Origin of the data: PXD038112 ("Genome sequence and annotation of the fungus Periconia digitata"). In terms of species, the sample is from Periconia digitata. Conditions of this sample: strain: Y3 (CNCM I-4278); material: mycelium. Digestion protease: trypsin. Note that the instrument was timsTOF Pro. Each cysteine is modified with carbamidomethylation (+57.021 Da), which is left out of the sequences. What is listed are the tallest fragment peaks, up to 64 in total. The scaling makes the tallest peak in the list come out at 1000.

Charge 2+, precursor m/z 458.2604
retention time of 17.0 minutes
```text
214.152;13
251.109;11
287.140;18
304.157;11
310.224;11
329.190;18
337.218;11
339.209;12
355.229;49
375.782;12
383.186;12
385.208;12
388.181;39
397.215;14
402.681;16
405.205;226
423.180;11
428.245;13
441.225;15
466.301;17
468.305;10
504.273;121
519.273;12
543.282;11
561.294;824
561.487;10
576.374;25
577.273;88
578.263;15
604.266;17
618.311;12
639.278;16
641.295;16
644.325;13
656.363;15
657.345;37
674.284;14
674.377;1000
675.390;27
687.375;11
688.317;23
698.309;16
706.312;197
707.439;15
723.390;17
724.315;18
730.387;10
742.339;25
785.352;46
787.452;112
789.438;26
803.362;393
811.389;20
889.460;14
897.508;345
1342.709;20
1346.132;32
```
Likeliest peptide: QLLGVTER
Match confidence: 0.99
Theoretical neutral mass: 914.5185 Da; Share of listed intensity explained: 60%; Cleavages seen: 6 of 7; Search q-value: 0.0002; Species: Periconia digitata; Observed mass: 914.506 Da; Residues the ladder does not order: E7-R8
Identified fragments:
304.157,y2
405.205,y3
504.273,y4
561.294,y5
674.377,y6
787.452,y7
355.229,b3
388.181,y3-17
543.282,y5-18
656.363,y6-18
657.345,y6-17
337.218,b3-18
723.390,b7-18
214.152,a2